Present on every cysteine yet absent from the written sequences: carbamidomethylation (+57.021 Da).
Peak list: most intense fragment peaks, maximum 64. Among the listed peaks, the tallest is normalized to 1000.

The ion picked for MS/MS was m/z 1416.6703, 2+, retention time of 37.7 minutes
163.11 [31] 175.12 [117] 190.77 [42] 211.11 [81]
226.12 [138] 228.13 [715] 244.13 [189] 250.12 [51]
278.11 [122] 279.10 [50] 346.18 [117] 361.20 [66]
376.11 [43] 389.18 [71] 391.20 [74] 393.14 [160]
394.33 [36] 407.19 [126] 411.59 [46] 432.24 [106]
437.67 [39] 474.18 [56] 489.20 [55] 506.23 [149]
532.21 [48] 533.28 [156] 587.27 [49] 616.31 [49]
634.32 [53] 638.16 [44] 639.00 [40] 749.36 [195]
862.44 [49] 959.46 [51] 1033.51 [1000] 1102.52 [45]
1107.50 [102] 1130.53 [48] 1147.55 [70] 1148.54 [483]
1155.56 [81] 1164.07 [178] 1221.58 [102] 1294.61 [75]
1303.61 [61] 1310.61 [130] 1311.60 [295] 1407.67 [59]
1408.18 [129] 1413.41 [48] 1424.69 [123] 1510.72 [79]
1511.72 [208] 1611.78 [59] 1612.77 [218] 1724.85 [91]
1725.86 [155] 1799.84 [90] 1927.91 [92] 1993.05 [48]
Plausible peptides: {"INYDKPSSSDITSLYN(deam)GNISETAWR": "98%"}
Calculated monoisotopic mass: 2831.3250 Da
Error: +0.4 ppm
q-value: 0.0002
Neutral mass: 2831.326 Da
Order not fixed by the main ion series: I1-N2, P6-S8, S9-D10, G17-N18, S20-E21
Assigned peaks: 175.12 y1, 211.11 b2-NH3, 228.13 b2, 244.13 DK internal, 250.12 NY-CO internal, 278.11 NY internal, 279.10 YD internal, 361.20 y2, 391.20 b3, 393.14 NYD internal, 407.19 YDK internal, 432.24 y3, 474.18 PSSSD internal, 489.20 b4-NH3, 506.23 b4, 533.28 y4, 587.27 PSSSDI internal, 616.31 b5-H2O, 634.32 b5, 749.36 y6, 862.44 y7, 959.46 y8-NH3, 1033.51 y9, 1107.50 b10, 1130.53 y10-H2O, 1148.54 y10, 1155.56 y21-NH3^2+, 1164.07 y21^2+, 1221.58 y22^2+, 1294.61 y23-NH3^2+, 1303.61 b12-H2O, 1311.60 y11, 1407.67 precursor-H2O^2+, 1408.18 precursor-NH3^2+, 1424.69 y12, 1511.72 y13, 1612.77 y14, 1725.86 y15, 1799.84 b16, 1927.91 y17

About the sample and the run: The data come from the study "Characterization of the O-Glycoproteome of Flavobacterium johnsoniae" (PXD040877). In terms of species, the sample is from Flavobacterium johnsoniae UW101. Experimental condition: strain: UW101; extract: SDS-PAGE gel bands, trypsin digest. For digestion, trypsin was used. The mass spectrometer used for acquisition was Orbitrap Fusion Lumos.